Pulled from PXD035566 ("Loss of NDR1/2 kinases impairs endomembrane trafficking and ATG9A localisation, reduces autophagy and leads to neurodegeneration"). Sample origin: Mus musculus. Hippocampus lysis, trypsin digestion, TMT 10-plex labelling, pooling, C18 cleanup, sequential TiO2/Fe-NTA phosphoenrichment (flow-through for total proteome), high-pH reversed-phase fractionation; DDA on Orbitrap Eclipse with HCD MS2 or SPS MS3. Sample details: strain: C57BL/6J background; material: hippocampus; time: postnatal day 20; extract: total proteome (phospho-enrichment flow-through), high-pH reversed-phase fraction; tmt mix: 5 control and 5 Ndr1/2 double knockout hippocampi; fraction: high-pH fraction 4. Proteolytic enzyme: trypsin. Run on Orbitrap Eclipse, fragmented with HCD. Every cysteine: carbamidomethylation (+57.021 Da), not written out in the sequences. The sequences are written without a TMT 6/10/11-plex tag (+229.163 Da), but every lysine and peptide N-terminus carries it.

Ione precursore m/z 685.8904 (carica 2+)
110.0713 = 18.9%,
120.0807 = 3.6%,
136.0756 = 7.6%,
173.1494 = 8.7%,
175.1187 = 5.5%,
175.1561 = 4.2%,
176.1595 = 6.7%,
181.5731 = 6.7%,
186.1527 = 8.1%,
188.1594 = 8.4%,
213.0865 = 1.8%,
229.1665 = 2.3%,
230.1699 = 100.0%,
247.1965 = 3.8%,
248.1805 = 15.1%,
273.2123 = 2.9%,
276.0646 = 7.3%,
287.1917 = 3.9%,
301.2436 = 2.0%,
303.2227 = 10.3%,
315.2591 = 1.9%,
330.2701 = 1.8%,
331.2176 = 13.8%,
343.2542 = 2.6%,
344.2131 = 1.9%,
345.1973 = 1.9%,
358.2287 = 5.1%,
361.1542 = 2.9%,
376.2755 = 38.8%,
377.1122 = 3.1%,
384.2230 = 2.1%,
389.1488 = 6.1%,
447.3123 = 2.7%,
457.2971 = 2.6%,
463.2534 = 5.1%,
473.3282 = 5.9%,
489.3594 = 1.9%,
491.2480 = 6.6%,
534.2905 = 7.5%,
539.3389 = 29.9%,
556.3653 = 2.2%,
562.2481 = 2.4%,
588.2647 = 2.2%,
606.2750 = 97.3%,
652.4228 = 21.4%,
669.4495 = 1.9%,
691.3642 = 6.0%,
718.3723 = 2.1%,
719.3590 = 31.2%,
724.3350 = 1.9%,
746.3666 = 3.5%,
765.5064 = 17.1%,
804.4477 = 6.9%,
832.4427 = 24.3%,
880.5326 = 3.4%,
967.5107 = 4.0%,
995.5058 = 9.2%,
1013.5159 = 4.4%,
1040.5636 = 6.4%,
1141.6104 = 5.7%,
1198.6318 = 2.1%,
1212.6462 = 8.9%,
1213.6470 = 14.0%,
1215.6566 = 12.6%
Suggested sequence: TCDILYK [0.99]
Modified residues: only the fixed ones
Molecular formula: C56[13C]8H105N11[15N]2O17S
Precursor neutral mass: 1369.766 Da
Residues the ladder does not order: none
Ions assigned:
136.0756  imm. Y
230.1699  intact tag
276.0646  internal-CD
303.2227  a1
331.2176  b1
376.2755  y1
389.1488  internal-CDI
463.2534  a2
491.2480  b2
539.3389  y2
588.2647  b3-H2O
606.2750  b3
652.4228  y3
691.3642  a4
719.3590  b4
765.5064  y4
804.4477  a5
832.4427  b5
880.5326  y5
967.5107  a6
995.5058  b6
1040.5636  y6